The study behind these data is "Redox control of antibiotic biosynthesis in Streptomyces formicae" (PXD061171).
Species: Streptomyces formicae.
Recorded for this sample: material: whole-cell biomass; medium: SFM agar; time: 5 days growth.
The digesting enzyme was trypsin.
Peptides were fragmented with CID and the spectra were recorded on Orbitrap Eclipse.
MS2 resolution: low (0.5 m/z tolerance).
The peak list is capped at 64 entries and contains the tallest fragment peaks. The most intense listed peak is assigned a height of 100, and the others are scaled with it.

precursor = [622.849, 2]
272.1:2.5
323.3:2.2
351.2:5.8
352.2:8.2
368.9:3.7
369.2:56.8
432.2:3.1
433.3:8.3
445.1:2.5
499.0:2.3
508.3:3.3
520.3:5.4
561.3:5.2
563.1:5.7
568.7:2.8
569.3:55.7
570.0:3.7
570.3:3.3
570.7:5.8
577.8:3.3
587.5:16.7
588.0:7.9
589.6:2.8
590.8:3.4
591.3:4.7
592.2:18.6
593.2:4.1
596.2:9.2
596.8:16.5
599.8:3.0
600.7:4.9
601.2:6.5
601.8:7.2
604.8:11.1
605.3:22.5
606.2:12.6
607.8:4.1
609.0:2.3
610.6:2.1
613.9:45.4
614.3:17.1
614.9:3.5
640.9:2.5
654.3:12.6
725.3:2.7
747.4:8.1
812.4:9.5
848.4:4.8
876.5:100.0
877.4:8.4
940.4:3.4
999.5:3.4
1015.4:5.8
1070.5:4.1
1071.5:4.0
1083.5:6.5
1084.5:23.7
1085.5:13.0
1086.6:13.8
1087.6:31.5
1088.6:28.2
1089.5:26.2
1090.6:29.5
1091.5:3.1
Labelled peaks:
  272.1 y(2)+
  351.2 y(3)-H2O+
  352.2 y(3)-NH3+
  369.2 y(3)+
  433.3 b(1)+
  520.3 b(2)+
  591.3 a(3)+
  613.9 precursor-H2O++
  747.4 b(4)+
  812.4 y(7)+
  876.5 b(5)+
  877.4 b(5)+ iso1
  1070.5 b(7)+
Assignment: (tmtpro)-QSVQEPPR
Probability correct: 0.99
Modifications: a TMTpro tag on the N-terminus | Elemental formula: C47[13C]7H90N14[15N]2O17 | Protein match: Mycothiol-dependent maleylpyruvate isomerase metal-binding domain-containing protein (KY5_6069, A0A291QHU2) | Residues: 59-66 | Protein's organism: Streptomyces formicae | Residues the ladder does not order: V3-Q4